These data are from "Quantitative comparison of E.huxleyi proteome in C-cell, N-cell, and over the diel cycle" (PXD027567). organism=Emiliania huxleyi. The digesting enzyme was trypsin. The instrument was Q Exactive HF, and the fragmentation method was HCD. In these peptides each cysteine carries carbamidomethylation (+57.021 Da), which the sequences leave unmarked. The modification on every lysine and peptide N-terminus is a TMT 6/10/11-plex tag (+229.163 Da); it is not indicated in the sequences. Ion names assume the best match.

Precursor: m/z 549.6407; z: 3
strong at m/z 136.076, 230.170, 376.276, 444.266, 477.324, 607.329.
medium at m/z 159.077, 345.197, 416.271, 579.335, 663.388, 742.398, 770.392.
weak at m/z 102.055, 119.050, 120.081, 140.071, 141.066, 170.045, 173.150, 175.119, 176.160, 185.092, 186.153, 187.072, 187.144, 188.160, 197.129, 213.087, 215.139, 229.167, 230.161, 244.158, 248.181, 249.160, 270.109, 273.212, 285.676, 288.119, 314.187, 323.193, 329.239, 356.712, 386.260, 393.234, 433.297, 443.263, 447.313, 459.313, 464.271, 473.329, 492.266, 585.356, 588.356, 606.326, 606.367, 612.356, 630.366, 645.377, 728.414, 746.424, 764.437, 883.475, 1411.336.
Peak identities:
  376.276 y1
  477.324 y2
  606.367 y3
  663.388 y4
  764.437 y5
  345.197 b1
  444.266 b2
  607.329 b3
  770.392 b4
  883.475 b5
  459.313 y2-H2O
  230.161 y2-H2O++
  588.356 y3-H2O
  645.377 y4-H2O
  323.193 y4-H2O++
  746.424 y5-H2O
  416.271 a2
  579.335 a3
  742.398 a4
  141.066 internal-TG-H2O
  159.077 internal-TG
  187.072 internal-GE
  187.144 internal-IT-CO
  197.129 internal-IT-H2O
  215.139 internal-IT
  270.109 internal-TGE-H2O
  288.119 internal-TGE
  102.055 imm E
  136.076 imm Y
  230.170 tag ion
Sequences that fit:
1. DVYYITGETK (near certain)
PTMs: only the fixed ones; Theoretical neutral mass: 1645.8969 Da; Error: +2.1 ppm; Explained intensity: 83%; Measured neutral mass: 1645.900 Da; Stretches of unproven order: none